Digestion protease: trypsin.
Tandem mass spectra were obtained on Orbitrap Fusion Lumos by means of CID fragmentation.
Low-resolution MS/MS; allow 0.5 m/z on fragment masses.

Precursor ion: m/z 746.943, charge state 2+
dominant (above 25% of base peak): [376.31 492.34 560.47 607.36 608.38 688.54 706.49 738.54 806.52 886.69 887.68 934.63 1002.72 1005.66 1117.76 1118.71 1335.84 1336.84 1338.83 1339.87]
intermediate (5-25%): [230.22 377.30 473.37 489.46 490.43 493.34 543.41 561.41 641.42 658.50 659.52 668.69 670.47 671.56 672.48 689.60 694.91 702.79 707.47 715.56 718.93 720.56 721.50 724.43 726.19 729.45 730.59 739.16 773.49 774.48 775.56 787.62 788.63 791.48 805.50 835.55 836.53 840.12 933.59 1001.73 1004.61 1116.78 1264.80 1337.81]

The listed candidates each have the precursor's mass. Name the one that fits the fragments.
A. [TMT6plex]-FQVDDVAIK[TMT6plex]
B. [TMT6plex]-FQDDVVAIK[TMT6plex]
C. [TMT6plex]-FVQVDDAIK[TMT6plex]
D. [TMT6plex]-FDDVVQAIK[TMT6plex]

Choice D, [TMT6plex]-FDDVVQAIK[TMT6plex]. Totals of matched b and y ions: 11 for A, 9 for B, 8 for C and 16 for D.

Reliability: 99%
Ions assigned: y1 at 376.31, b1 at 377.30, y2 at 489.46, y2 M+1 at 490.43, b2 at 492.34, y3-NH3 at 543.41, y3 at 560.47, b3 at 607.36, y4-H2O at 670.47, y4-NH3 at 671.56, y4 at 688.54, b4 at 706.49, y5 at 787.62, b5 at 805.50, y6 at 886.69, b6 at 933.59, y7 at 1001.73, b7 at 1004.61, y8 at 1116.78, b8 at 1117.76